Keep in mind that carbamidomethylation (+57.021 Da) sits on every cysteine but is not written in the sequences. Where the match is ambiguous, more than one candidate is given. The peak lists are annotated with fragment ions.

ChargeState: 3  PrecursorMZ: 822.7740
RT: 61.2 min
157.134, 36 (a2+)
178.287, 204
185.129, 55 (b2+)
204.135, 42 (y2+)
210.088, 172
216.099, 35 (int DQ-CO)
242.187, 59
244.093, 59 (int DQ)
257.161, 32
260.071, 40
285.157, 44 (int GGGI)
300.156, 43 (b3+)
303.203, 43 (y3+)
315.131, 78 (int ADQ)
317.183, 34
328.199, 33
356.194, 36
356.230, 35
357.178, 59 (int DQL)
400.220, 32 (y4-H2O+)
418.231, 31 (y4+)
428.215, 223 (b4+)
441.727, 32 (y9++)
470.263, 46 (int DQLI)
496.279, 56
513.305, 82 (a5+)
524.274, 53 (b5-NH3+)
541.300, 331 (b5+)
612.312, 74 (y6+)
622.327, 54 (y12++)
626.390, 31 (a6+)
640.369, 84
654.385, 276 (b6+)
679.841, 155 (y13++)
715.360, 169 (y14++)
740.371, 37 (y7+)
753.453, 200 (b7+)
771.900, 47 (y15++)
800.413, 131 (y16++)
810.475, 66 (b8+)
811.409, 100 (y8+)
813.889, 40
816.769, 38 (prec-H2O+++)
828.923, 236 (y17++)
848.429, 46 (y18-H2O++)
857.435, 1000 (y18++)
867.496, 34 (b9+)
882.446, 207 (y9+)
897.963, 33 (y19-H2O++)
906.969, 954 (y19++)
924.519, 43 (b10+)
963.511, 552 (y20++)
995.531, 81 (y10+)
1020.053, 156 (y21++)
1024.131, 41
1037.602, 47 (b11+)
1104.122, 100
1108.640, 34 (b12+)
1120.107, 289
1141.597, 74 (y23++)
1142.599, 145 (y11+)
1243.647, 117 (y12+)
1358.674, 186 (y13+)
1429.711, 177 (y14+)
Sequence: IADQLIVGGGIAN[Deamidated]TFIAAQGHDVGK 99%
Modifications: deamidation on N13; Molecular formula: C109H176N30O35; Calculated monoisotopic mass: 2465.2914 Da; Error: +3.5 ppm; Intensity explained: 84%; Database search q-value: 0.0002; Protein: Phosphoglycerate kinase (pgk, Q8XD03); Location: 207-231; Measured neutral mass: 2465.300 Da

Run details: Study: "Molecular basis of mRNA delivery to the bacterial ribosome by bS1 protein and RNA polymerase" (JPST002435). The biological source of the sample is Escherichia coli. Recorded for this sample: fraction: peptide SEC fraction 7. The digest was prepared with trypsin. Fragmentation by HCD; spectra measured on Orbitrap Fusion Lumos.